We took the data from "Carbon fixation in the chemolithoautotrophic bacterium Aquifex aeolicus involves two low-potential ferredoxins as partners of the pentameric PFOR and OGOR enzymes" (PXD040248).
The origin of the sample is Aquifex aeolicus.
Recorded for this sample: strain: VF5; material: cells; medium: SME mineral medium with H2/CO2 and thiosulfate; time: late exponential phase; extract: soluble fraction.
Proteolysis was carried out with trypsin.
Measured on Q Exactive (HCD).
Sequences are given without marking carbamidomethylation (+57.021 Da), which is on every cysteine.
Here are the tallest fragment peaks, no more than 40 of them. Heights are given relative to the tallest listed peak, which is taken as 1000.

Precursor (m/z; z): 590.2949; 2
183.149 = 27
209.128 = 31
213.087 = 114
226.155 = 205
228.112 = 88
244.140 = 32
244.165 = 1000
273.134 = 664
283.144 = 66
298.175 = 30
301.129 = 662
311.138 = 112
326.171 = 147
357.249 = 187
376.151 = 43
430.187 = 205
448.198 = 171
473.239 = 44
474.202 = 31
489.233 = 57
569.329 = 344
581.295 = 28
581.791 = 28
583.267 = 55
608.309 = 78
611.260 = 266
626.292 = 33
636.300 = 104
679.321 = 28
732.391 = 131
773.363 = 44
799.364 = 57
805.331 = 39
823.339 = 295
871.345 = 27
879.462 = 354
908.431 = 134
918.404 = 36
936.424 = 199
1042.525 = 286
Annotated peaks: 244.165 (y2 +PK), 357.249 (y3 +L), 569.329 (y5 +PD), 732.391 (y6 +Y), 879.462 (y7 +F), 1042.525 (y8 +Y), 301.129 (b2 +HY), 448.198 (b3 +F), 611.260 (b4 +Y), 823.339 (b6 +PD), 936.424 (b7 +L), 226.155 (y2-H2O), 430.187 (b3-H2O), 805.331 (b6-H2O), 273.134 (a2), 583.267 (a4), 908.431 (a7), 581.295 (prec-H2O++), 213.087 (int(PD)), 283.144 (int(YF-CO)), 311.138 (int(YF)), 326.171 (int(PDL)), 376.151 (int(YPD)), 474.202 (int(YFY)), 489.233 (int(YPDL)), 581.791 (prec-H2O++ 13C)
Interpretation: HYFYPDLPK
P(correct): 0.99
PTMs: none; Molecular formula: C59H78N12O14; Intensity explained: 90%; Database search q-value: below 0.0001; From protein: Aspartyl/glutamyl-tRNA(Asn/Gln) amidotransferase subunit B (gatB, O66766); Residues whose order the peaks leave open: P5-D6, P8-K9